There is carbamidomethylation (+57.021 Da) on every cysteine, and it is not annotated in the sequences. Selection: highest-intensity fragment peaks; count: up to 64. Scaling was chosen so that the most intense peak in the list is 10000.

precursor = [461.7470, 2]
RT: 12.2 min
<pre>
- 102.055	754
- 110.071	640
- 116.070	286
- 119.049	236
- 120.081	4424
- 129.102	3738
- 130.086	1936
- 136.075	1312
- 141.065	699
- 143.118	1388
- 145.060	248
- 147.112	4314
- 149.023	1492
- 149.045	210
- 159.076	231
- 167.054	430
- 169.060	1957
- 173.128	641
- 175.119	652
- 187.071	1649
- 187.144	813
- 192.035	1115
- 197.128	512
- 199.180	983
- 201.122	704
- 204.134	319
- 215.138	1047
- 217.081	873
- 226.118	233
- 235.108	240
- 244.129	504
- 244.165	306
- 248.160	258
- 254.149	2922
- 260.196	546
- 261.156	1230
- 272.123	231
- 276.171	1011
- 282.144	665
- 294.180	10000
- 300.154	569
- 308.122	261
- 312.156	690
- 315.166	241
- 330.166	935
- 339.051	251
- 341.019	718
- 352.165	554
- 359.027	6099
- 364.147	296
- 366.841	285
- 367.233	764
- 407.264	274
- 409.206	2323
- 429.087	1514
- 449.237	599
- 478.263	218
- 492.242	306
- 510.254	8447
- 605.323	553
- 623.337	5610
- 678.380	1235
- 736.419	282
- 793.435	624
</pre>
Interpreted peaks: 102.055 (a1), 120.081 (Imm-F), 129.102 (y1-H2O), 130.086 (y1-NH3), 147.112 (y1), 159.076 (a2), 169.060 (b2-H2O), 187.071 (b2), 187.144 (int IT-CO), 197.128 (int IT-H2O), 215.138 (int IT), 217.081 (int TD), 276.171 (y2-H2O), 282.144 (b3-H2O), 294.180 (y2), 300.154 (b3), 312.156 (int ITD-H2O), 330.166 (int ITD), 364.147 (int TDF), 409.206 (y3), 492.242 (y4-H2O), 510.254 (y4), 605.323 (y5-H2O), 623.337 (y5), 736.419 (y6), 793.435 (y7)
Likeliest peptide: EGIITDFK 0.99
Mods: none; Calculated mass: 921.4807 Da; Explained intensity: 64%; Bond coverage: 7 of 7; Source protein: TNF receptor-associated protein 1 homolog, mitochondrial (trap1, Q86L04); Protein positions: 465-472; Organism: Dictyostelium discoideum; Neutral mass: 921.479 Da

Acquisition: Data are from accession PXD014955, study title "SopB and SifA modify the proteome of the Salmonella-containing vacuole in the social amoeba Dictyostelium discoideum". The study covers Dictyostelium discoideum and Salmonella enterica subsp. enterica serovar Typhimurium str. 14028S. The study asks how the Salmonella Typhimurium effectors SopB and SifA remodel the Salmonella-containing vacuole in the amoeba Dictyostelium discoideum. Fractions enriched in the vacuoles were isolated from amoebae infected with wild-type, sopB or sifA bacteria and analysed by gel-fractionated shotgun proteomics. Cleavage enzyme: trypsin. Tandem mass spectra were obtained on Q Exactive by means of HCD fragmentation.